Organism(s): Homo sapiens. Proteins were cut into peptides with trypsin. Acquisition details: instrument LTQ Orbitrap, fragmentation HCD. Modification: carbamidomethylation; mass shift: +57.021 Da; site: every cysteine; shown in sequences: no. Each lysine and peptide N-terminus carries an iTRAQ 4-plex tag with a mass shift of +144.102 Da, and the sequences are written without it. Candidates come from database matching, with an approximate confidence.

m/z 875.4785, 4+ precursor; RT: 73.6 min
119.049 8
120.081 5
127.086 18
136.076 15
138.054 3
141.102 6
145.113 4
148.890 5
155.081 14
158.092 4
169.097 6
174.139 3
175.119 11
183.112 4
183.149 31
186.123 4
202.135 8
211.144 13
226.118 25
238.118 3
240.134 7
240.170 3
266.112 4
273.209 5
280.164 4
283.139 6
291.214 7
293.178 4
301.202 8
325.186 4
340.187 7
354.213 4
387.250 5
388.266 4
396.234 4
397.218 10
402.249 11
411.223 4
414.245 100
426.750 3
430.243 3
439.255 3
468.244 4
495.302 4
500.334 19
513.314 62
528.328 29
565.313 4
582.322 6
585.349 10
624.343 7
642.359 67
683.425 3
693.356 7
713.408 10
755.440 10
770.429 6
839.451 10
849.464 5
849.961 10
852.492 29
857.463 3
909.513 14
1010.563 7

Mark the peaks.
m/z 175.119: y1 +R
m/z 414.245: y4 +PAA
m/z 513.314: y5 +V
m/z 755.440: y7 +IE
m/z 852.492: y8 +P
m/z 426.750: y8++
m/z 909.513: y9 +G
m/z 1010.563: y10 +T
m/z 202.135: b1 +G
m/z 301.202: b2 +V
m/z 528.328: b4 +NI
m/z 585.349: b5 +G
m/z 713.408: b7 +GA
m/z 770.429: b8 +G
m/z 857.463: b9 +S
m/z 849.464: b14++
m/z 158.092: y1-NH3
m/z 396.234: y4-H2O
m/z 397.218: y4-NH3
m/z 624.343: y6-H2O
m/z 839.451: b9-H2O
m/z 174.139: a1
m/z 273.209: a2
m/z 387.250: a3
m/z 500.334: a4
m/z 127.086: int GP-CO
m/z 141.102: int PA-CO
m/z 155.081: int GP
m/z 169.097: int PA
m/z 183.149: int PL-CO
m/z 211.144: int PL
m/z 226.118: int PQ
m/z 240.134: int PAA
m/z 283.139: int GPQ
m/z 325.186: int PQV
m/z 340.187: int PIE
m/z 402.249: int EK
m/z 411.223: int PLAE
m/z 439.255: int PIEV
m/z 468.244: int PLAEG
m/z 565.313: int YEK
m/z 136.076: immonium Y
m/z 849.961: b14++ M+1

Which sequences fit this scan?
GVNIGGAGSYIYEKPLAEGPQVTGPIEVPAAR, probability 0.99

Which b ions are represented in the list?
b1, b2, b4, b5, b7, b8, b9 and b14.

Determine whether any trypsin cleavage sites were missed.
There are none.

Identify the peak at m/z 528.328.
What appears at m/z 528.328 is b4, namely the first 4 residues (GVNI), charge 1+.

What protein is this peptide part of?
Cysteine-rich protein 2 (CRIP2, P52943), residues 66 to 97.